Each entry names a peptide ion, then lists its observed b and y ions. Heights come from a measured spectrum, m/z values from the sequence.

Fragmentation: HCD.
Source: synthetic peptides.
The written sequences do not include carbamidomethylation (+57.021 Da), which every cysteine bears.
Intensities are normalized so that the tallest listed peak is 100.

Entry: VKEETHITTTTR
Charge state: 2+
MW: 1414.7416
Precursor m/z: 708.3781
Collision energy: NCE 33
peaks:
175.119 -- 13 y1
228.171 -- 26 b2
276.167 -- 5 y2
357.213 -- 16 b3
415.230 -- 6 y7(2+)
465.754 -- 5 y8(2+)
478.262 -- 12 y4
486.256 -- 6 b4
530.275 -- 3 y9(2+)
579.310 -- 81 y5
587.304 -- 6 b5
594.796 -- 58 y10(2+)
658.844 -- 100 y11(2+)
692.394 -- 53 y6
724.362 -- 23 b6
829.453 -- 65 y7
837.446 -- 20 b7
930.500 -- 69 y8
1059.543 -- 45 y9
1188.585 -- 80 y10
$$$$

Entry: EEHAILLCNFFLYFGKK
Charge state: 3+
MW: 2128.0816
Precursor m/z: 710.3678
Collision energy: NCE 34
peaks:
147.113 -- 23 y1
275.208 -- 13 y2
332.229 -- 27 y3
347.182 -- 8 b6(2+)
396.151 -- 26 b3
451.760 -- 4 y7(2+)
467.188 -- 49 b4
479.298 -- 53 y4
580.273 -- 68 b5
614.295 -- 11 b10(2+)
642.361 -- 72 y5
693.357 -- 100 b6
755.445 -- 82 y6
806.441 -- 52 b7
902.513 -- 85 y7
966.471 -- 20 b8
1049.582 -- 25 y8
1080.514 -- 25 b9
1163.625 -- 27 y9
1227.583 -- 11 b10
1323.655 -- 12 y10
$$$$

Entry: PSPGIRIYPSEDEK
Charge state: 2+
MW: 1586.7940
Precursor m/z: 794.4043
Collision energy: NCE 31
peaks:
147.113 -- 31 y1
185.092 -- 19 b2
276.155 -- 58 y2
339.166 -- 2 b4
391.182 -- 19 y3
442.753 -- 2 b8(2+)
452.250 -- 1 b5
520.225 -- 5 y4
607.257 -- 5 y5
608.352 -- 7 b6
656.830 -- 8 b12(2+)
702.362 -- 100 y12(2+)
704.310 -- 35 y6
721.352 -- 6 b13(2+)
745.878 -- 30 y13(2+)
884.499 -- 31 b8
980.457 -- 4 y8
1068.584 -- 2 b10
1136.558 -- 3 y9
1197.626 -- 16 b11
1306.664 -- 4 y11
1312.653 -- 54 b12
1403.717 -- 17 y12
1441.696 -- 14 b13
1490.749 -- 4 y13
$$$$